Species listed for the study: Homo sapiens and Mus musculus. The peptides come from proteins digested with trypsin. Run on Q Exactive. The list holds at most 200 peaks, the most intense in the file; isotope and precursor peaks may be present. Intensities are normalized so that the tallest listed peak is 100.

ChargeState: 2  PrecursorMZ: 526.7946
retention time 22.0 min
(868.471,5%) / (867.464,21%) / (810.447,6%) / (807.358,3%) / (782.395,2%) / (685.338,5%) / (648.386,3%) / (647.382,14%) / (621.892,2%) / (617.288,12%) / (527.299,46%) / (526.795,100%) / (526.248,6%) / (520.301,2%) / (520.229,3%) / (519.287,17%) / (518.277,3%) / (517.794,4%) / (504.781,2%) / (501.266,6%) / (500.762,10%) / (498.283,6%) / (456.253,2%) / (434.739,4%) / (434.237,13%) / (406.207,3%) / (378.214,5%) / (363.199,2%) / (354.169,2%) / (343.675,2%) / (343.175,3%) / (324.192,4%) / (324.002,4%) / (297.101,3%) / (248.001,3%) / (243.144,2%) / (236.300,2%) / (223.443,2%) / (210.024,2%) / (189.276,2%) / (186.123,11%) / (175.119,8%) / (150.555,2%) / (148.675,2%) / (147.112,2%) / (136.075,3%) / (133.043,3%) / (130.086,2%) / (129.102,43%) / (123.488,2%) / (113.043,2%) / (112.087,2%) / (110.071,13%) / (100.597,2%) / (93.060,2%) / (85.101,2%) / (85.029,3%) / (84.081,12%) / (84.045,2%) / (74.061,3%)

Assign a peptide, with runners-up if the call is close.
#1 GKGYKGVTSR [99%]

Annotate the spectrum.
526.795 [precursor 2+], 527.299 [precursor 2+ iso1], 867.464 [y8], 519.287 [y5], 647.382 [y6], 434.237 [y8 2+], 84.081 [immonium K-NH3], 186.123 [b2], 175.119 [y1], 498.283 [y9 2+], 810.447 [y7], 868.471 [y8 iso1], 378.214 [a4], 434.739 [y8 2+ iso1], 517.794 [precursor-H2O 2+], 324.192 [y6 2+], 74.061 [immonium T], 518.277 [precursor-NH3 2+], 648.386 [y6 iso1], 406.207 [b4], 136.075 [immonium Y], 112.087 [immonium R-NH3], 363.199 [y3], 243.144 [b3]